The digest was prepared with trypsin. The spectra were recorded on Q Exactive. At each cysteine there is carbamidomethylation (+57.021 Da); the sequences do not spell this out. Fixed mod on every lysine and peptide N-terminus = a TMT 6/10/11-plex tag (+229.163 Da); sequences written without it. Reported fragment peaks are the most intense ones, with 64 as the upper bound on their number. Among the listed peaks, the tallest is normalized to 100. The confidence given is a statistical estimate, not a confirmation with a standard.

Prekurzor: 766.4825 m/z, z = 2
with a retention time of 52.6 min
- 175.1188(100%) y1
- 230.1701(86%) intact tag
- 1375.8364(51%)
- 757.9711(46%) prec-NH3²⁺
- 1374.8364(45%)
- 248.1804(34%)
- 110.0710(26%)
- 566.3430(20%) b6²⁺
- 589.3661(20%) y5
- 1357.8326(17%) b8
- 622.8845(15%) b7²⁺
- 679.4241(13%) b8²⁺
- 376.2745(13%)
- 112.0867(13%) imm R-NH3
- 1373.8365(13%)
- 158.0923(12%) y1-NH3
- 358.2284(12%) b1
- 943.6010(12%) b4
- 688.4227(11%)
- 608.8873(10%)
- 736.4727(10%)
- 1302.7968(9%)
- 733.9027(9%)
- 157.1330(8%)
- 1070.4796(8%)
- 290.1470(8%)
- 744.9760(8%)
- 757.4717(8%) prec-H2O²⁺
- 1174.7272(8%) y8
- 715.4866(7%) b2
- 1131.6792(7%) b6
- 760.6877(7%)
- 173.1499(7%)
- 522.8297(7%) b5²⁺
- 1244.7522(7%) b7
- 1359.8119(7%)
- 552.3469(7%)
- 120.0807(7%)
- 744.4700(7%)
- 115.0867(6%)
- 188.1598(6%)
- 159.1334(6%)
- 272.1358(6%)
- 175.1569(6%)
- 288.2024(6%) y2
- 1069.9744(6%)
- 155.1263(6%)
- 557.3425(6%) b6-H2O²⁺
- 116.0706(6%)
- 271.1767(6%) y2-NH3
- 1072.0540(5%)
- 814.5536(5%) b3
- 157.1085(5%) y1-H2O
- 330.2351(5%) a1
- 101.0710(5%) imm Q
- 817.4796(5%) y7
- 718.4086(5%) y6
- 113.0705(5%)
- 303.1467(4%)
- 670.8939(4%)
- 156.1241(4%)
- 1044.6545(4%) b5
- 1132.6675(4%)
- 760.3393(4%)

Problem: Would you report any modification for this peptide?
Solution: None.

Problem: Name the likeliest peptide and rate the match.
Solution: {"QKVETSILR": "almost certain"}